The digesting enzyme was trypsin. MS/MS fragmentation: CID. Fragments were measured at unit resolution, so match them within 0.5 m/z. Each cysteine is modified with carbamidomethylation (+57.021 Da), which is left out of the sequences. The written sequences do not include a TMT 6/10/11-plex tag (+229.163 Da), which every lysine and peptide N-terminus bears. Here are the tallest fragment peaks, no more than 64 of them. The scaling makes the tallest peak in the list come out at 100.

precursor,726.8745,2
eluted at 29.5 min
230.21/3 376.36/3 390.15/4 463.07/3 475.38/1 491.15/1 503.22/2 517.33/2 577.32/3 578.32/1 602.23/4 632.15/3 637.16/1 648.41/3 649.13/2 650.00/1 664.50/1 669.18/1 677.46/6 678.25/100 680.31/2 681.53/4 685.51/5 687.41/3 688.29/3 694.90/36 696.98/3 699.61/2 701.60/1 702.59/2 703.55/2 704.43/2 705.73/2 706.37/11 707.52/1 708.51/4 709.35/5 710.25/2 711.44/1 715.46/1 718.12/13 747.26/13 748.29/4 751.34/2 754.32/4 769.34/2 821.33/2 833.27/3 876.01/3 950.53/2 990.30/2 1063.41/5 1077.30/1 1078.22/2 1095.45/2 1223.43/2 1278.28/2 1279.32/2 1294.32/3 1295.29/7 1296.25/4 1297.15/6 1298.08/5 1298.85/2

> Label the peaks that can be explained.
y1: 376.36
b1: 390.15
y3: 577.32
y3 isotope: 578.32
b3: 632.15
y4-H2O: 688.29
y4: 706.37
y4 isotope: 707.52
parent-H2O++: 718.12
b4: 747.26
b4 isotope: 748.29
y5: 821.33
y7: 1063.41

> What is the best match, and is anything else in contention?
CLEDENSK 99%

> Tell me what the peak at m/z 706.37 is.
Peak m/z 706.37 -> y4: the last 4 residues (ENSK), charge 1+.

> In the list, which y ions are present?
y1, y3, y4, y5 and y7.

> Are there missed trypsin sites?
No, none.